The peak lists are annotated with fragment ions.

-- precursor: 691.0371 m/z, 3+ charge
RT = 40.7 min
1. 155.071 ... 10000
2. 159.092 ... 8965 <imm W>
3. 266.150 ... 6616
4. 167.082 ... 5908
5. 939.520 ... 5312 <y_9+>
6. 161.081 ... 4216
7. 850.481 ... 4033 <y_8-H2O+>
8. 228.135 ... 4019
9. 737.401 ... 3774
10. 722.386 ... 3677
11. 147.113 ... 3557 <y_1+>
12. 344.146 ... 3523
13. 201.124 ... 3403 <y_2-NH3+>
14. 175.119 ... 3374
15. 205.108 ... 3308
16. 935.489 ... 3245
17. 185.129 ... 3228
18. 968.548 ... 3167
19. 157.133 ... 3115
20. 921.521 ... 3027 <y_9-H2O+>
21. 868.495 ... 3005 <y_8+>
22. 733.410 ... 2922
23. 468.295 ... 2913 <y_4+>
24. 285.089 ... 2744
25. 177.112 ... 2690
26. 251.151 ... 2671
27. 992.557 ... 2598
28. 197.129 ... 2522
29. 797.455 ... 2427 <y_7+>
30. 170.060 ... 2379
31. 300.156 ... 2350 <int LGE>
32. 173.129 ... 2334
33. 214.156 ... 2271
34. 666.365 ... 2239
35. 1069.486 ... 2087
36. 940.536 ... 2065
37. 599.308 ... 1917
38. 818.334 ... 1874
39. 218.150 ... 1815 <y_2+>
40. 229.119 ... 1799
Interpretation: WDSLGEFLALAASLEHLAK
Est. probability: 0.90
Chemical formula: C96H147N23O28
Precursor mass error: +5.2 ppm
Matched intensity: 30%
Bonds covered: 6 of 18
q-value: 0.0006
Order not shown by the fragments: W1-L10, S13-E15, H16-L17

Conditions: Sample source (organism): Nitrospira moscoviensis. Conditions of this sample: strain: M-1; genome: NZ_CP011801.1; material: cells; medium: NOB mineral salts medium with nitrite; setting: membrane bioreactor, steady state; extract: membrane protein fraction (DDM solubilised). The proteins underwent trypsin digestion. Data were collected on Q Exactive.